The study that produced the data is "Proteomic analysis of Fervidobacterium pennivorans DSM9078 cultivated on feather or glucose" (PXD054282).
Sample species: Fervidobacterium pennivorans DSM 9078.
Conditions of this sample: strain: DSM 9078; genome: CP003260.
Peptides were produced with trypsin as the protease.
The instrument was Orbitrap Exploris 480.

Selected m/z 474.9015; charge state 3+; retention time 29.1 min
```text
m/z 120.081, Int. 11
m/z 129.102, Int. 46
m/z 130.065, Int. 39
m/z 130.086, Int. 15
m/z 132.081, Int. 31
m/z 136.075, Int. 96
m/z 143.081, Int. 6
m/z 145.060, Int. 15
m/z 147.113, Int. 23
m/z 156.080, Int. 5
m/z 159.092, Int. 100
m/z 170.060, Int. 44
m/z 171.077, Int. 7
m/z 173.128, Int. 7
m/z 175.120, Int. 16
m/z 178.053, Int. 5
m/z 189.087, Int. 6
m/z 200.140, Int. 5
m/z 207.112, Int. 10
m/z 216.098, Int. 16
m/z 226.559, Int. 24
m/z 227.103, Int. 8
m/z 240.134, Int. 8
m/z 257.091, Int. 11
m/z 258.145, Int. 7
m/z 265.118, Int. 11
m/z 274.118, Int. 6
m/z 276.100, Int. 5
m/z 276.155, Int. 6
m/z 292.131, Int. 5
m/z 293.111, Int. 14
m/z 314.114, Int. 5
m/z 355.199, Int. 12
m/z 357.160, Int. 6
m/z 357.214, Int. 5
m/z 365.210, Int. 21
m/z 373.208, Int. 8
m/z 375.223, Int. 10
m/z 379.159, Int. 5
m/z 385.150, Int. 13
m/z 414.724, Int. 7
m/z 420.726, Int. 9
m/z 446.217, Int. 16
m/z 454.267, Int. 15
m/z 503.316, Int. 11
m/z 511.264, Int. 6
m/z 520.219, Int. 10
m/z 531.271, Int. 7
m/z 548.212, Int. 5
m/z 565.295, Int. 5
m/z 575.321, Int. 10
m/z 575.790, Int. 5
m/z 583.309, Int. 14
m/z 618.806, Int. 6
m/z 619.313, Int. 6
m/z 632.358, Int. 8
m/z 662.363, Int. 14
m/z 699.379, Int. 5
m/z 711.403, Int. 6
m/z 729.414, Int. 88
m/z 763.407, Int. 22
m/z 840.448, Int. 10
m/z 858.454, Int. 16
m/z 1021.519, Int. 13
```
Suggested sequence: WSGAYEPEKVEK (very high, 99%)
Monoisotopic mass: 1421.6827 Da
Matched intensity: 63%
Bonds covered: 10 of 11
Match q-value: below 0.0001
Protein: ABC-type dipeptide transport system, periplasmic component (Ferpe_1462, H9UDD8)
Position in protein: 124-135
Neutral mass: 1421.683 Da
Peak assignments: y(1)-H2O at 129.102 | y(1)-NH3 at 130.086 | immonium Y at 136.075 | int SG at 145.060 | y(1) at 147.113 | immonium W at 159.092 | int SGA at 216.098 | int EP at 227.103 | y(2)-H2O at 258.145 | int YE-CO at 265.118 | b(2) at 274.118 | y(2) at 276.155 | int GAY at 292.131 | int YE at 293.111 | int PEK at 355.199 | y(3)-H2O at 357.214 | y(6)++ at 365.210 | y(3) at 375.223 | int SGAY at 379.159 | y(7)-H2O++ at 420.726 | int PEKV at 454.267 | y(4) at 503.316 | y(8)++ at 511.264 | int PEKVE at 583.309 | y(11)++ at 618.806 | y(11)++ isotope at 619.313 | y(5) at 632.358 | y(6)-H2O at 711.403 | y(6) at 729.414 | y(7)-H2O at 840.448 | y(7) at 858.454 | y(8) at 1021.519